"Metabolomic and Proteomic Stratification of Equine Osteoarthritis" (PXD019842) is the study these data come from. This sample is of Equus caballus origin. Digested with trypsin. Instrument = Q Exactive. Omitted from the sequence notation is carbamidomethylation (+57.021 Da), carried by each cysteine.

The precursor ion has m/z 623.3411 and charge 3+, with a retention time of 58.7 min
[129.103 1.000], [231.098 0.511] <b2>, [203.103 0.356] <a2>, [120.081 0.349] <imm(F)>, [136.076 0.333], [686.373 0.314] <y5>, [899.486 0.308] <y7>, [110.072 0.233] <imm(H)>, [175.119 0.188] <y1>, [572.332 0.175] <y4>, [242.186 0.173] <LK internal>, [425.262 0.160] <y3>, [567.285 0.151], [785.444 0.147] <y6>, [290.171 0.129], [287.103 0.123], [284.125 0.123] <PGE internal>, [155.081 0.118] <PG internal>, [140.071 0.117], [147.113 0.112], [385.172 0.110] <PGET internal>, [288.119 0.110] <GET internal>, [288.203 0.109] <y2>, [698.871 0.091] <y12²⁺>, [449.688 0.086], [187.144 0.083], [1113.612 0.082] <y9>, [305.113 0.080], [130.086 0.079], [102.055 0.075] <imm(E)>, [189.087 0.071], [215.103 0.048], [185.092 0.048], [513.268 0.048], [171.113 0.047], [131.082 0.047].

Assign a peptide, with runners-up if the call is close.
TELKPGETLNVNFHLR (confident, 99%)

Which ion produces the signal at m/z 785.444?
You are looking at y6 at m/z 785.444, which corresponds to the last 6 residues (VNFHLR), charge 1+.